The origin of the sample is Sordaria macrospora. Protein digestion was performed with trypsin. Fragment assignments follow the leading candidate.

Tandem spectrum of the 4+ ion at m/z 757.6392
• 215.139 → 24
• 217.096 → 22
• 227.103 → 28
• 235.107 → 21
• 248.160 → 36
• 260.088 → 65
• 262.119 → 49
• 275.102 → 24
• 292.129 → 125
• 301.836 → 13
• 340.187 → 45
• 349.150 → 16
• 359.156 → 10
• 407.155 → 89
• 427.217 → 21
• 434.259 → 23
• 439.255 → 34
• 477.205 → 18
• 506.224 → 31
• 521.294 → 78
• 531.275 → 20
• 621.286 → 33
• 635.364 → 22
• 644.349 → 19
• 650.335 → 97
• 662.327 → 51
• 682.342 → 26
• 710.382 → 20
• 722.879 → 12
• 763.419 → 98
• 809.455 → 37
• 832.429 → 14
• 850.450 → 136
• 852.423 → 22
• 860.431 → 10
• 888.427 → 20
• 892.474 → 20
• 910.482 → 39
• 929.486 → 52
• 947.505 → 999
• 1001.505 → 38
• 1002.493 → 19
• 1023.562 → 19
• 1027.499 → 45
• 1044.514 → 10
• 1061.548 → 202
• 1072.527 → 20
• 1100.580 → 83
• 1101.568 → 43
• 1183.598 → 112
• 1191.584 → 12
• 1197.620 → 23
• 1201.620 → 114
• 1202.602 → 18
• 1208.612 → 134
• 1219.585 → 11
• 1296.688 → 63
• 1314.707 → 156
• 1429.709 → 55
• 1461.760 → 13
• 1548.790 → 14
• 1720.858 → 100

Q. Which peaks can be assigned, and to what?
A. 947.505: y9, 1061.548: y10, 1314.707: b12, 850.450: y8, 1208.612: y11, 292.129: b2, 1201.620: b11, 1183.598: y22^2, 1720.858: b16, 763.419: y7, 650.335: y6, 407.155: int FSGD, 1100.580: b10, 521.294: y5, 260.088: int SGD, 1296.688: b12-H2O, 929.486: y9-H2O, 662.327: b6, 262.119: int FN, 340.187: int PEL, 1001.505: b9, 248.160: y2, 439.255: int PELV, 227.103: int PE, 275.102: b2-NH3, 215.139: int TL, 434.259: y4, 217.096: int FS-H2O, 852.423: b16-NH3^2, 235.107: int FS, 427.217: int PSLE, 888.427: b8, 531.275: y10^2, 477.205: b4, 349.150: b3, 1548.790: b14, 832.429: y8-H2O, 1461.760: b13, 722.879: b13-NH3^2, 1191.584: y11-NH3, 359.156: int SGDV, 860.431: a8, 1044.514: y10-NH3

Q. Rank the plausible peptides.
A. YQGQGKPELVTLFSGDVFNPSLESSVTK
How sure: firm, 99%